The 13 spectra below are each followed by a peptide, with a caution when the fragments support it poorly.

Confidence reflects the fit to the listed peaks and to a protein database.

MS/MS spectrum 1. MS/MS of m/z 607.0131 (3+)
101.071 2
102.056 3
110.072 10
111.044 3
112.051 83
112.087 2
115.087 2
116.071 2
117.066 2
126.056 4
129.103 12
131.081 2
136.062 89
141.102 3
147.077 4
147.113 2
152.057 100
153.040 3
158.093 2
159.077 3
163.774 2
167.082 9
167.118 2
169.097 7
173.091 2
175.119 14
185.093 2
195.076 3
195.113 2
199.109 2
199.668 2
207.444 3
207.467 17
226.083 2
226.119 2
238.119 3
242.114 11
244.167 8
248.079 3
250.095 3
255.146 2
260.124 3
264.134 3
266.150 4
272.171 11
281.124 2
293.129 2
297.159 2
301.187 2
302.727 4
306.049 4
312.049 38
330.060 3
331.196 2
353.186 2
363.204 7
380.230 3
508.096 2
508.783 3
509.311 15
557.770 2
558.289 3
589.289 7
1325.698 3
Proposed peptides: none found
Observed mass: 1818.017 Da

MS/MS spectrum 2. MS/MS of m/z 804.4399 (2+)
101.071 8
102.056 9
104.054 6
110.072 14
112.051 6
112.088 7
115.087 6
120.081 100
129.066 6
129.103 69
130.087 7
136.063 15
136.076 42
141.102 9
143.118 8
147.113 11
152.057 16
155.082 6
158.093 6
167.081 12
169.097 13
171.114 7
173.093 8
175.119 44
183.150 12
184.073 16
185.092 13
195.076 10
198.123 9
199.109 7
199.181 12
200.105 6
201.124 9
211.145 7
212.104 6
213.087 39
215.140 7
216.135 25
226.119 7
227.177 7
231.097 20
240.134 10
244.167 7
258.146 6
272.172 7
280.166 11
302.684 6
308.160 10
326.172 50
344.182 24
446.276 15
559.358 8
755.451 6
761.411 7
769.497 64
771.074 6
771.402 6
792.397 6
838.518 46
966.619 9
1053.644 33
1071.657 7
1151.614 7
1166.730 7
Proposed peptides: {"ETLISKS[+79.9663]PILSALR": 0.99}
Precursor mass error: -2.7 ppm
Species: Neurospora crassa
Observed mass: 1606.865 Da
Fragment assignments:
102.06,a1
112.09,immonium R-NH3
158.09,y1-NH3
175.12,y1
213.09,b2-H2O
231.10,b2
326.17,b3-H2O
344.18,b3
446.28,y4
559.36,y5
755.45,precursor-H3PO4^2
769.50,y7
838.52,y8-H3PO4
966.62,y9-H3PO4
1053.64,y10-H3PO4
1151.61,y10
1166.73,y11-H3PO4

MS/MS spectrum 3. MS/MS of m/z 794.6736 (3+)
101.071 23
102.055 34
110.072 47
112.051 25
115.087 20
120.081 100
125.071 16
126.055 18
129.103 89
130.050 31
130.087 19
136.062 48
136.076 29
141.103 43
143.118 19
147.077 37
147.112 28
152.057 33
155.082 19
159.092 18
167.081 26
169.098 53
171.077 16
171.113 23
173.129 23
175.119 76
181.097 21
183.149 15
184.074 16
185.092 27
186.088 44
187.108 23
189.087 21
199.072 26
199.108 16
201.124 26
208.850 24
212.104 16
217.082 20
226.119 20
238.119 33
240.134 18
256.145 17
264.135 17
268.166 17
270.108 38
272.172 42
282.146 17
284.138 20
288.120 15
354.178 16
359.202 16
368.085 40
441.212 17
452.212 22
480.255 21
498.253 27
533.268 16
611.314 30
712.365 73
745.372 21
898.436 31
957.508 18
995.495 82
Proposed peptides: {"SEAVT[+79.9663]PTT[+79.9663]PASANPWTSFTTR": 0.20, "SEAVT[+79.9663]PTTPAS[+79.9663]ANPWTSFTTR": 0.20, "SEAVTPTT[+79.9663]PAS[+79.9663]ANPWTSFTTR": 0.15, "SEAVT[+79.9663]PT[+79.9663]TPASANPWTSFTTR": 0.05, "other": 0.40}
The peaks do not settle the modification site.
Observed mass: 2380.999 Da
Fragment assignments, taking the likeliest candidate:
102.06,immonium E
120.08,immonium F
159.09,immonium W
175.12,y1
189.09,a2
199.07,b2-H2O
217.08,b2
270.11,b3-H2O
288.12,b3
359.20,y3-H2O
441.21,y7-NH3^2
498.25,y8^2
611.31,y5
712.37,y6
898.44,y7
995.50,y8

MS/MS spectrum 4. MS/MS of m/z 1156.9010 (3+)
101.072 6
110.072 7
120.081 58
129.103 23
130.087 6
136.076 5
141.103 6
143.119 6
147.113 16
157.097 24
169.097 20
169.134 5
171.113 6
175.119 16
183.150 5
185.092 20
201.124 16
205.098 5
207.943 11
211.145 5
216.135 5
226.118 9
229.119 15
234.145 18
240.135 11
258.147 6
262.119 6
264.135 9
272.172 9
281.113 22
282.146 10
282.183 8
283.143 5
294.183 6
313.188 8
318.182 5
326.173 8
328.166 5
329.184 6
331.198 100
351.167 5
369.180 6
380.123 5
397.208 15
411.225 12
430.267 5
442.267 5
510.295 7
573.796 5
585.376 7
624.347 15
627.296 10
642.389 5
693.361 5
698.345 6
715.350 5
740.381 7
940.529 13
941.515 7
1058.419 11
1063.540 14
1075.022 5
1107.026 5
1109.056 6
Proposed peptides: {"DLPALETDLGSGAIDSSALISPTT[+79.9663]PFSQSSVPSK": 0.45, "DLPALETDLGSGAIDSSALIS[+79.9663]PTTPFSQSSVPSK": 0.30, "other": 0.25}
The peaks do not settle the modification site.
Observed mass: 3467.681 Da
Fragment assignments, taking the likeliest candidate:
101.07,immonium Q
120.08,immonium F
129.10,y1-H2O
130.09,y1-NH3
141.10,PA-CO internal
143.12,LG-CO internal
147.11,y1
157.10,y3-H2O^2
169.10,PA internal
171.11,LG internal
183.15,LP-CO internal
185.09,SP internal
201.12,a2
211.15,LP internal
216.14,y2-H2O
229.12,b2
234.15,y2
240.14,LGS-H2O internal
258.15,LGS internal
282.18,LPA internal
313.19,y3-H2O
326.17,b3
329.18,SGAI internal
331.20,y3
380.12,PTT[+79.9663] internal
397.21,b4
411.23,PALE internal
430.27,y4
510.30,b5
573.80,y11-H3PO4^2
627.30,PALETD internal
740.38,b7
1063.54,y10

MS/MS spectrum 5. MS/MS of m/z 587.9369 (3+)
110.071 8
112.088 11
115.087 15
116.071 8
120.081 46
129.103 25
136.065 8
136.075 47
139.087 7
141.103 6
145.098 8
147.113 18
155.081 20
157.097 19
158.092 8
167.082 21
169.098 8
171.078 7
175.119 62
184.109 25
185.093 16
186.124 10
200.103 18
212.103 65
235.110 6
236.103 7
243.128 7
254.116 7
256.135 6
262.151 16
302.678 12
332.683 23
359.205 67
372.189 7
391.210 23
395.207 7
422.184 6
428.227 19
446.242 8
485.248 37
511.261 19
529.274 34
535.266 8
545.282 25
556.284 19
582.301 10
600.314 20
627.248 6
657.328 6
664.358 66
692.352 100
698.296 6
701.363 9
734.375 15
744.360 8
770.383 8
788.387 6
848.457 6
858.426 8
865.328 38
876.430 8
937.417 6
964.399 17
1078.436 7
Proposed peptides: {"YARPGFPSSTATS[+79.9663]PSR": 0.90, "YARPGFPSSTAT[+79.9663]SPSR": 0.10}
The peaks do not settle the modification site.
Precursor mass error: +0.3 ppm
Species: Neurospora crassa
Observed mass: 1760.789 Da
Fragment assignments, taking the likeliest candidate:
112.09,immonium R-NH3
120.08,immonium F
136.08,immonium Y
155.08,PG internal
157.10,PS-CO internal
158.09,y1-NH3
167.08,PS-H2O internal
175.12,y1
185.09,PS internal
235.11,b2
262.15,y2
359.21,y3
391.21,b3
395.21,b7^2
428.23,y4-H3PO4
529.27,y5-H3PO4
545.28,b5
600.31,y6-H3PO4
627.25,y5
664.36,a6
692.35,b6
698.30,y6
701.36,y7-H3PO4
788.39,y8-H3PO4
858.43,b8-H2O
876.43,b8

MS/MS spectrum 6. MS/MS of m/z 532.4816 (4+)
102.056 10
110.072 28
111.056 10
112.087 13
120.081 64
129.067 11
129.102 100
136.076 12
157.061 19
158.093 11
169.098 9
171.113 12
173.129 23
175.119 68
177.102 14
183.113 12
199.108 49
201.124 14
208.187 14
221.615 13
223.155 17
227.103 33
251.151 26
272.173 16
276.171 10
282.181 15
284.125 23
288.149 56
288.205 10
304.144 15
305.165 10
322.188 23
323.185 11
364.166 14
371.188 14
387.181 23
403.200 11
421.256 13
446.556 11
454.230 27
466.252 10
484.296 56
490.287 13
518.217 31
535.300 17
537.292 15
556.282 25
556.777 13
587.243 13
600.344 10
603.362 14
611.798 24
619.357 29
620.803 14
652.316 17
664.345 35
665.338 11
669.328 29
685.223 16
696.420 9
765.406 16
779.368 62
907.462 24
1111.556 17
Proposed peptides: {"RMT[+79.9663]M[+15.9949]SSPEGFKDENVFR": 0.40, "RM[+15.9949]T[+79.9663]MSSPEGFKDENVFR": 0.40, "RM[+15.9949]TMSS[+79.9663]PEGFKDENVFR": 0.10}
The peaks do not settle the modification site.
Species: Neurospora crassa
Observed mass: 2125.897 Da
Fragment assignments, taking the likeliest candidate:
102.06,immonium E
112.09,immonium R-NH3
120.08,immonium F
158.09,y1-NH3
175.12,y1
199.11,PE-CO internal
227.10,PE internal
276.17,FK internal
284.13,PEG internal
288.15,b2
305.17,y2-NH3
322.19,y2
371.19,y9^3
421.26,y3
446.56,y11^3
454.23,y7^2
518.22,b4-H3PO4
535.30,y4
556.28,y9^2
611.80,y10-H2O^2
620.80,y10^2
664.35,y5
669.33,y11^2
685.22,b5-H2O
779.37,y6
907.46,y7
1111.56,y9

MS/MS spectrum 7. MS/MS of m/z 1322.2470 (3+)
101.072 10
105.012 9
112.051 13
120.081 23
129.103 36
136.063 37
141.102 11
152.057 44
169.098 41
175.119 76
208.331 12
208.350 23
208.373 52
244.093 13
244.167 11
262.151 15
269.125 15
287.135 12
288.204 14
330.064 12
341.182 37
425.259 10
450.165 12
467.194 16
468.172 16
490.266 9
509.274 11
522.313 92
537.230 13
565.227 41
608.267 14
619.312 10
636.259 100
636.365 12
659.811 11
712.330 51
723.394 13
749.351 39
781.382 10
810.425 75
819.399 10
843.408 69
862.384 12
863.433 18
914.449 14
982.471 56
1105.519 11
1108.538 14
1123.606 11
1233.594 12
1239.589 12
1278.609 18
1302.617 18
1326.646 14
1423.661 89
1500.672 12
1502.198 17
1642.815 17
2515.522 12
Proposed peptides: {"QGTES[+79.9663]PALATSSTPDKPAS[+79.9663]LAAGNEPSQEGDSSNPHIR": 0.75, "other": 0.25}
Observed mass: 3963.719 Da
Fragment assignments:
101.07,a1
141.10,PA-CO internal
169.10,PA internal
175.12,y1
244.09,NE internal
269.13,b3-H2O
287.14,b3
288.20,y2
341.18,PDK internal
425.26,y3
509.27,PDKPA internal
522.31,y4
636.37,y5
712.33,y13^2
723.39,y6
810.43,y7
862.38,y16^2
982.47,y9
1108.54,y22-H3PO4^2
1239.59,y11
1278.61,y25-H3PO4^2
1423.66,y13
1502.20,y30-H3PO4^2
1642.82,y33-H3PO4^2

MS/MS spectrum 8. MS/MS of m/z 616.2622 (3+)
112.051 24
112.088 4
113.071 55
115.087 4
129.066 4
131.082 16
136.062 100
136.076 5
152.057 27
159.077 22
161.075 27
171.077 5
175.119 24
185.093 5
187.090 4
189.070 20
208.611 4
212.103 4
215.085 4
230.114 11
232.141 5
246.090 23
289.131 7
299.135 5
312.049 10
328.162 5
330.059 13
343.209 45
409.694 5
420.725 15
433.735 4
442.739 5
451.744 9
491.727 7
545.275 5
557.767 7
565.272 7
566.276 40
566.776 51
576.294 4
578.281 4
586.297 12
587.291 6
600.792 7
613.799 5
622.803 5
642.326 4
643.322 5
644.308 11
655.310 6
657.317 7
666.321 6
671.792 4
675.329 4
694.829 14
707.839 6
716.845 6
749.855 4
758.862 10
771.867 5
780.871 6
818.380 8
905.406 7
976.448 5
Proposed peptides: {"GMGATSASSDGSGRTT[+79.9663]PAR": 0.65, "GMGATSASSDGS[+79.9663]GRTTPAR": 0.15, "GMGATSASSDGSGRT[+79.9663]TPAR": 0.10}
The peaks do not settle the modification site.
Species: Neurospora crassa
Observed mass: 1845.765 Da
Fragment assignments, taking the likeliest candidate:
112.09,immonium R-NH3
161.08,a2
175.12,y1
189.07,b2
212.10,GAT-H2O internal
230.11,GAT internal
246.09,b3
343.21,y3
442.74,y9-H3PO4^2
491.73,y9^2
622.80,y13-H3PO4^2
666.32,y14-H3PO4^2
671.79,y13^2
716.85,y15-H3PO4^2
780.87,y17-H3PO4^2

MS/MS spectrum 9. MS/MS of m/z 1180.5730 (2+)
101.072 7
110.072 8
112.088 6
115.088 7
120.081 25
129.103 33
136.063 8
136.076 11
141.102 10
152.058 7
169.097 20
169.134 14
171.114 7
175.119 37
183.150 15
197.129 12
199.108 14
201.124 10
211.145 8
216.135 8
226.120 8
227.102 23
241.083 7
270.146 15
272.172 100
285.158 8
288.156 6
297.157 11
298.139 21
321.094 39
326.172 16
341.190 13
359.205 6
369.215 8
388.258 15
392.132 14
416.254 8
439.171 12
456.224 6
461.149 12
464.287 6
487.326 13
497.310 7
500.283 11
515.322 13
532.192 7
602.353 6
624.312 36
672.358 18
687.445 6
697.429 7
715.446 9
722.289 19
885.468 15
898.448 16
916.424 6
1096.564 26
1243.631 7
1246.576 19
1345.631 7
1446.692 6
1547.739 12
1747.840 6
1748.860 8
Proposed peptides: {"KSSIVSITTVTQTYEPADS[+79.9663]PR": 0.99}
Precursor mass error: +0.3 ppm
Species: Neurospora crassa
Observed mass: 2359.131 Da
Fragment assignments:
101.07,immonium Q
112.09,immonium R-NH3
136.08,immonium Y
141.10,PA-CO internal
169.10,PA internal
175.12,y1
199.11,b2-NH3
201.12,SI internal
216.14,b2
227.10,EP internal
270.15,SSI-H2O internal
272.17,y2
285.16,b3-H2O
288.16,SSI internal
298.14,EPA internal
341.19,y3-H3PO4
388.26,a4
416.25,b4
439.17,y3
456.22,y4-H3PO4
487.33,a5
497.31,b5-H2O
500.28,b10-NH3^2
515.32,b5
602.35,b6
624.31,y6-H3PO4
687.45,a7
697.43,b7-H2O
715.45,b7
722.29,y6
916.42,y8-H3PO4
1246.58,y11-H3PO4
1345.63,y12-H3PO4
1446.69,y13-H3PO4
1547.74,y14-H3PO4
1747.84,y16-H3PO4

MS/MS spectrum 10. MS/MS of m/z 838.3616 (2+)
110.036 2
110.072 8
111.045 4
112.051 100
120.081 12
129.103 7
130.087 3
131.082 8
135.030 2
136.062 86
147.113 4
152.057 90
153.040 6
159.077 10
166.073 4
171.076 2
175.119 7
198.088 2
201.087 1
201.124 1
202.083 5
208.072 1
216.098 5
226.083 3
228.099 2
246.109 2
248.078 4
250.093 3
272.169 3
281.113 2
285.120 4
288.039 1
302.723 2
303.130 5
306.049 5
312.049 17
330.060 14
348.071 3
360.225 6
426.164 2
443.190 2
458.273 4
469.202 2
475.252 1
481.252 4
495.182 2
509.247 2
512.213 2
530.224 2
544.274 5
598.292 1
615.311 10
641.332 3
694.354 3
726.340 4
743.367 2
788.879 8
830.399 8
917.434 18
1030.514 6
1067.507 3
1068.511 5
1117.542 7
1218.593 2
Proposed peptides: {"SASNTSLSSQAS[+79.9663]DNVK": 0.95}
Precursor mass error: -0.7 ppm
Species: Neurospora crassa
Observed mass: 1674.709 Da
Fragment assignments:
129.10,y1-H2O
130.09,y1-NH3
131.08,a2
147.11,y1
159.08,b2
228.10,b3-H2O
246.11,b3
360.23,y3
443.19,b5-H2O
475.25,y4
530.22,b6-H2O
544.27,y5-H3PO4
615.31,y6-H3PO4
743.37,y7-H3PO4
830.40,y8-H3PO4
917.43,y9-H3PO4
1030.51,y10-H3PO4
1117.54,y11-H3PO4
1218.59,y12-H3PO4

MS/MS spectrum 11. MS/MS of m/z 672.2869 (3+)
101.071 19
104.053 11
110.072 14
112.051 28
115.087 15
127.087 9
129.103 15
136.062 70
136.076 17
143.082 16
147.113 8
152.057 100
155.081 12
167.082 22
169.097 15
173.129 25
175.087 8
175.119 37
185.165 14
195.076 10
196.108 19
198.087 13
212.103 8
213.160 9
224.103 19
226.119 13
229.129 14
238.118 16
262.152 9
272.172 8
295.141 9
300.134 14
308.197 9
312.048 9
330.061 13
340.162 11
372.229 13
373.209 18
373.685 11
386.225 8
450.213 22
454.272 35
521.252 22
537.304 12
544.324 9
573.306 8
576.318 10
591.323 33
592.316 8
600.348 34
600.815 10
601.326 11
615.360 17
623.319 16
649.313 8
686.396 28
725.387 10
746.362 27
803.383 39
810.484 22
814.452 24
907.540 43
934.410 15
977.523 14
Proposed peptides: {"SIS[+79.9663]PAVGM[+15.9949]GGQMGPQAGMSR": 0.50, "S[+79.9663]ISPAVGM[+15.9949]GGQMGPQAGMSR": 0.30, "SIS[+79.9663]PAVGMGGQM[+15.9949]GPQAGMSR": 0.10}
The peaks do not settle the modification site.
Species: Neurospora crassa
Observed mass: 2013.839 Da
Fragment assignments, taking the likeliest candidate:
101.07,immonium Q
104.05,immonium M
173.13,a2
175.12,y1
262.15,y2
373.69,y7^2
450.21,y4
521.25,y5
537.30,b6-H3PO4
649.31,y6
746.36,y7
803.38,y8

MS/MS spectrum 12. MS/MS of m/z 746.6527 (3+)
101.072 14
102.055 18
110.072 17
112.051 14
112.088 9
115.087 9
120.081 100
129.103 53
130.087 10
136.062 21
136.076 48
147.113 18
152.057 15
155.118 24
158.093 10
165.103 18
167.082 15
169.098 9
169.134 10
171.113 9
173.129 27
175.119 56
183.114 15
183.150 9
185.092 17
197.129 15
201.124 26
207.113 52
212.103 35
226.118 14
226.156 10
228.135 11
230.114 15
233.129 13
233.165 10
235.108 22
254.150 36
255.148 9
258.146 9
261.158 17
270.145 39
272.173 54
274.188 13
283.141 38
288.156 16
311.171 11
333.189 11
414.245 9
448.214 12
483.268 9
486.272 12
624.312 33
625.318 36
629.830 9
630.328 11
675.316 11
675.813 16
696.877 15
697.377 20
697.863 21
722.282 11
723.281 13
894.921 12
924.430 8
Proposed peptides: {"S[+79.9663]LAGVLRPSS[+79.9663]PTSMMDDSAR": 0.50, "S[+79.9663]LAGVLRPSSPTS[+79.9663]MMDDSAR": 0.15, "S[+79.9663]LAGVLRPS[+79.9663]SPTSMMDDSAR": 0.15, "S[+79.9663]LAGVLRPSSPT[+79.9663]SMMDDSAR": 0.05, "other": 0.15}
The peaks do not settle the modification site.
Species: Neurospora crassa
Observed mass: 2236.936 Da
Fragment assignments, taking the likeliest candidate:
112.09,immonium R-NH3
158.09,y1-NH3
175.12,y1
183.11,b2-H3PO4
254.15,b3-H3PO4
311.17,b4-H3PO4
333.19,y3
448.21,y4
722.28,y13-H2O^2
894.92,y17-H3PO4^2

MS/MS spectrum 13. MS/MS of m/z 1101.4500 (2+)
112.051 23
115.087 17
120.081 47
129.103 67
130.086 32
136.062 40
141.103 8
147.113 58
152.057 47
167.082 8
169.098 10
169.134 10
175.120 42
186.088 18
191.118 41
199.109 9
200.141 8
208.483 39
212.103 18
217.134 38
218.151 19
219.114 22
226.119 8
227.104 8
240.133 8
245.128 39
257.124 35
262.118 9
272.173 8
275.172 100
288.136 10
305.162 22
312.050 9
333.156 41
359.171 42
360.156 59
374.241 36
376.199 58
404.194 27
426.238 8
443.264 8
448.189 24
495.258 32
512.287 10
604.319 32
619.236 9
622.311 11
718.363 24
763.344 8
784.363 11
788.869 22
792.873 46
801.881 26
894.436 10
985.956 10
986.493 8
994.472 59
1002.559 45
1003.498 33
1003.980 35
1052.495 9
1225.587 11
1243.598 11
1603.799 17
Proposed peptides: {"AFGGAPFDGSDRS[+79.9663]QTSS[+79.9663]VGAK": 0.20, "AFGGAPFDGS[+79.9663]DRSQTSS[+79.9663]VGAK": 0.15, "AFGGAPFDGSDRSQTS[+79.9663]S[+79.9663]VGAK": 0.10, "AFGGAPFDGSDRSQT[+79.9663]SS[+79.9663]VGAK": 0.10, "other": 0.45}
The peaks do not settle the modification site.
Observed mass: 2200.885 Da
Fragment assignments, taking the likeliest candidate:
120.08,immonium F
129.10,y1-H2O
130.09,y1-NH3
147.11,y1
186.09,GGA internal
191.12,a2
200.14,y2-H2O
218.15,y2
219.11,b2
226.12,GAP internal
262.12,FGG internal
275.17,y3
305.16,a4
333.16,b4
359.17,SDR internal
360.16,PFD internal
374.24,y4
376.20,a5
404.19,b5
443.26,y5-H3PO4
619.24,PFDGSD internal
763.34,b8

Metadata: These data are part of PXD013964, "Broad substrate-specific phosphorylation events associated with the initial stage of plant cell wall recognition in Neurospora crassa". The material is from Neurospora crassa. Digestion: trypsin. Acquired on Q Exactive.